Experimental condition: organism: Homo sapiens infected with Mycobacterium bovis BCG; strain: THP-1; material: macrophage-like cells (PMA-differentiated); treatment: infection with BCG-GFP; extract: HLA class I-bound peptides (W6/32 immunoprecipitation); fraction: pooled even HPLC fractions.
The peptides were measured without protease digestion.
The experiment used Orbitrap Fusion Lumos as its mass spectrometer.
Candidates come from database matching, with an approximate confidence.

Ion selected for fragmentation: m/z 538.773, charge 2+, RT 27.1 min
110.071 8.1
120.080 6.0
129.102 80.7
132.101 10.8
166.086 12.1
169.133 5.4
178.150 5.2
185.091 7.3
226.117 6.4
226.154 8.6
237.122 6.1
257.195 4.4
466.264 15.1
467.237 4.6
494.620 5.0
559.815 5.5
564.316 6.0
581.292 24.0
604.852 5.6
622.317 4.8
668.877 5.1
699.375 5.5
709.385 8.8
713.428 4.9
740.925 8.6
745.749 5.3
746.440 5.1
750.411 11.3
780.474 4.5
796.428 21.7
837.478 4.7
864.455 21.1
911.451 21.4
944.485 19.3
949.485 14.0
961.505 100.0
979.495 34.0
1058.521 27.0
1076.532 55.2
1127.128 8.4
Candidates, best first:
1. DPNKEKQAF - confident
Mods: none
Formula: C47H73N13O16
Calculated monoisotopic mass: 1075.5298 Da
Share of listed intensity explained: 43%
Bond coverage: 6 of 8
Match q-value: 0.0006
Protein: Tyrosine-protein kinase RYK (RYK, P34925)
Protein positions: 354-362
Annotated peaks: 120.080 -> imm F | 166.086 -> y1 | 185.091 -> a2 | 237.122 -> y2 | 622.317 -> y5 | 750.411 -> y6 | 864.455 -> y7 | 911.451 -> b8 | 944.485 -> y8-NH3 | 961.505 -> y8 | 1076.532 -> p